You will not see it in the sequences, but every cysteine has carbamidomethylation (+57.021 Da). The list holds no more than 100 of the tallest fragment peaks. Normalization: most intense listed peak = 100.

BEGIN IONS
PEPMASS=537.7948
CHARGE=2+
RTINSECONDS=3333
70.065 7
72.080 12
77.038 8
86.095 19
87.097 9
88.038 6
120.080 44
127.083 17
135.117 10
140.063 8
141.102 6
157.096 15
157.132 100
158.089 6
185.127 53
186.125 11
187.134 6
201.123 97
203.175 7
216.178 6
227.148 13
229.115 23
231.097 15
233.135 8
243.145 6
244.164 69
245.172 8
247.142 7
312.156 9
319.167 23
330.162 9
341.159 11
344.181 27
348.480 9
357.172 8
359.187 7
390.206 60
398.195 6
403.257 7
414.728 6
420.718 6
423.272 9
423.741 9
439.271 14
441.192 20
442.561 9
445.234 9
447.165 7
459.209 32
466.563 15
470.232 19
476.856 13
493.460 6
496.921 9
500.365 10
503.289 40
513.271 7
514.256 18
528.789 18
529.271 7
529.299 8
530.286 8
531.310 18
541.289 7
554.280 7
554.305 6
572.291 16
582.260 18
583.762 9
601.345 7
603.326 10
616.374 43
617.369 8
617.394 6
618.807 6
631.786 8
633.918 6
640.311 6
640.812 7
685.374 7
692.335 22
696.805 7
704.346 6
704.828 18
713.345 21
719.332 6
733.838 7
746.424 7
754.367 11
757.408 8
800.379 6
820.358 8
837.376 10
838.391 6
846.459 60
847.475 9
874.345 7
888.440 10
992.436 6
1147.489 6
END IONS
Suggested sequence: DITELIASGR (confident, 99%)
Mods: none | Monoisotopic mass: 1073.5717 Da | Bonds covered: 6 of 9 | Protein: 60S acidic ribosomal protein P2B (L484_009000, W9QTA2) | Observed mass: 1073.575 Da | Order taken from the database: D1-I2, S8-R10
Labelled peaks:
  319.167 y3
  390.206 y4
  503.289 y5
  616.374 y6
  846.459 y8
  423.741 y8^2+
  229.115 b2
  330.162 b3
  459.209 b4
  572.291 b5
  685.374 b6
  158.089 y1-NH3
  243.145 y5-H2O^2+
  414.728 y8-H2O^2+
  312.156 b3-H2O
  441.192 b4-H2O
  554.280 b5-H2O
  88.038 a1
  201.123 a2
  528.789 prec-H2O^2+
  529.271 prec-NH3^2+
  344.181 internal ITE
  86.095 immonium L/I

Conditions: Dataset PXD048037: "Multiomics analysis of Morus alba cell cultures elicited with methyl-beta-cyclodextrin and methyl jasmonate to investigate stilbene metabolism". Sample: Morus alba. Proteins were subjected to digestion with trypsin. Instrument: 6550 iFunnel Q-TOF LC/MS (fragmentation by CID).